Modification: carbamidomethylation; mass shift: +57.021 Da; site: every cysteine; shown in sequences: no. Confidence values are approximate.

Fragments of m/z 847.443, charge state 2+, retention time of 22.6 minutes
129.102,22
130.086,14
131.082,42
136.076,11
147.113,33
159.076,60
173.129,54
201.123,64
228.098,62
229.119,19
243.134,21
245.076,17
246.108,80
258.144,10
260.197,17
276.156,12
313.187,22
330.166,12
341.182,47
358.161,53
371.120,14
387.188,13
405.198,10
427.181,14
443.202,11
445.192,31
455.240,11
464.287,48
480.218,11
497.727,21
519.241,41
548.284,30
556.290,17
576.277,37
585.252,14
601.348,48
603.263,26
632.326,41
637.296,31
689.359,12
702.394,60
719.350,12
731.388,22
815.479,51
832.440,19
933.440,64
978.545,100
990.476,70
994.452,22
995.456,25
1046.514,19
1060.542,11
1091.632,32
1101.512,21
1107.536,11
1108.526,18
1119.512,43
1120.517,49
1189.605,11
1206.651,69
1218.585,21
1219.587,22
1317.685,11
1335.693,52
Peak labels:
147.113: y1
260.197: y2
464.287: y4
601.348: y5
702.394: y6
815.479: y7
978.545: y8
1091.632: y9
1206.651: y10
1335.693: y11
159.076: b2
246.108: b3
603.263: b6
129.102: y1-H2O
130.086: y1-NH3
1317.685: y11-H2O
228.098: b3-H2O
341.182: b4-H2O
585.252: b6-H2O
131.082: a2
173.129: internal-SL-CO
201.123: internal-SL
229.119: internal-DI
243.134: internal-LE
245.076: internal-ED
330.166: internal-SLE
358.161: internal-LED
443.202: internal-THGF
445.192: internal-SLED
455.240: internal-HGFL
136.076: Y immonium
Possible peptides:
1. SASLEDIYLTHGFLK [99%]
Mods: none
Formula: C78H120N18O24
Explained intensity: 60%
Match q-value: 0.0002
Protein match: Triosephosphate isomerase (tpiA, P56076)
Organism: Helicobacter pylori
Measured neutral mass: 1692.871 Da
Residues whose order the peaks leave open: S1-A2, G12-F13

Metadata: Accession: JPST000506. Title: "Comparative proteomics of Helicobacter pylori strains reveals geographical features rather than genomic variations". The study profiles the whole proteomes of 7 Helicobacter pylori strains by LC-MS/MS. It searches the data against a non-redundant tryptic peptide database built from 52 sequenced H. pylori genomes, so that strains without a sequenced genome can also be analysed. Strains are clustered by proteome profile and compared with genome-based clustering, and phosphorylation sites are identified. Enzyme used for proteolysis: trypsin.